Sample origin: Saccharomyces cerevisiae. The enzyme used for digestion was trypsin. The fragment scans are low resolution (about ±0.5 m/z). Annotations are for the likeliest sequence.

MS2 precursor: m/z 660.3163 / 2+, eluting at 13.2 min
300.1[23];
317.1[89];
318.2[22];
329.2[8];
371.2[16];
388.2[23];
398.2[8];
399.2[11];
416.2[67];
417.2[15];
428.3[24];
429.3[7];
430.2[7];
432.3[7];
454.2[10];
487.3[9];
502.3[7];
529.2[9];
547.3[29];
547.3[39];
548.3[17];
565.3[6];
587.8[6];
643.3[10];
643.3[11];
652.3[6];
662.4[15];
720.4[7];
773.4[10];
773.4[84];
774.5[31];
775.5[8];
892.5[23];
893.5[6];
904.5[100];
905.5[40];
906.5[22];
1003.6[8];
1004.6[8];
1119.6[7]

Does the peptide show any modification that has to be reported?
Negative.

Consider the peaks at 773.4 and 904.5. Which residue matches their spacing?
Measured gap 131.1 versus residue mass 131.0: a match to methionine (M).

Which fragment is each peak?
432.3 [y4], 773.4 [y7 +IID], 904.5 [y8 +M], 1003.6 [y9 +V], 502.3 [y9(2+)], 317.1 [b3 +SND], 416.2 [b4 +V], 300.1 [b3-NH3], 398.2 [b4-H2O], 399.2 [b4-NH3], 388.2 [a4], 529.2 [b5-H2O or y5-H2O], 547.3 [b5 or y5], 643.3 [b6-NH3 or y6-NH3], 417.2 [b4 iso1], 774.5 [y7 iso1], 905.5 [y8 iso1]

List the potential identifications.
1. SNDVMIIDNNGK (0.99)

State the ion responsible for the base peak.
The signal at m/z 904.5 corresponds to y8, namely the last 8 residues (MIIDNNGK), charge 1+.

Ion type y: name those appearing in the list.
y4, y7, y8 and y9.